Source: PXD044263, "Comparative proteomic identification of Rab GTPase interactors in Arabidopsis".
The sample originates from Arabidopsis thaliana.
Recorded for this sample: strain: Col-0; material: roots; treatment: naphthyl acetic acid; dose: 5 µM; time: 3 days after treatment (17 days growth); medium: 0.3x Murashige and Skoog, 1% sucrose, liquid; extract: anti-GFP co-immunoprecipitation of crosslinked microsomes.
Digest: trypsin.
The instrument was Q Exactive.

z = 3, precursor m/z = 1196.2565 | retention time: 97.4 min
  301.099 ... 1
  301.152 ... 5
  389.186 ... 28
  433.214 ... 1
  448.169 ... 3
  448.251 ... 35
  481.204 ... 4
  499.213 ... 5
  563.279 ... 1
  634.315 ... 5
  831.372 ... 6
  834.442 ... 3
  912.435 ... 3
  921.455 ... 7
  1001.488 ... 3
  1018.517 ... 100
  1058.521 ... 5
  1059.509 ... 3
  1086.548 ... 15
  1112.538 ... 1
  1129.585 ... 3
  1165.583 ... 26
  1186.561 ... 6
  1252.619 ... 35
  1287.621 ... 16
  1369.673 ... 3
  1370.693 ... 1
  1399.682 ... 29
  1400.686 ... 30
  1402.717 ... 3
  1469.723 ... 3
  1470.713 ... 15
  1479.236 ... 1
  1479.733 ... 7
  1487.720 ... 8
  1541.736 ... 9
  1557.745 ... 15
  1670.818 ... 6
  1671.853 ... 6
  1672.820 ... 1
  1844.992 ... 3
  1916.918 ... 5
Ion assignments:
- 301.152: internal TAQ
- 448.251: y4
- 499.213: b5-18
- 563.279: y5
- 634.315: y6
- 834.442: y8
- 912.435: b10-18
- 921.455: y9
- 1001.488: y10-17
- 1018.517: y10
- 1086.548: b11
- 1165.583: y11
- 1252.619: y12
- 1369.673: b13
- 1399.682: y13
- 1400.686: y13 isotope
- 1470.713: y14
- 1479.236: y28^2
- 1541.736: b15
- 1557.745: y15
- 1670.818: y16
- 1916.918: b18
Peptide: ETAQSITGAARPWGDFLDLSAFSFPSSIADATTR, probability 90%
Modifications: none | Calculated monoisotopic mass: 3585.7376 Da | Share of listed intensity explained: 76% | Measured neutral mass: 3585.748 Da | Order taken from the database: E1-I6, T7-R11, P12-W13, G14-D15, F16-D18, S27-I28, A31-R34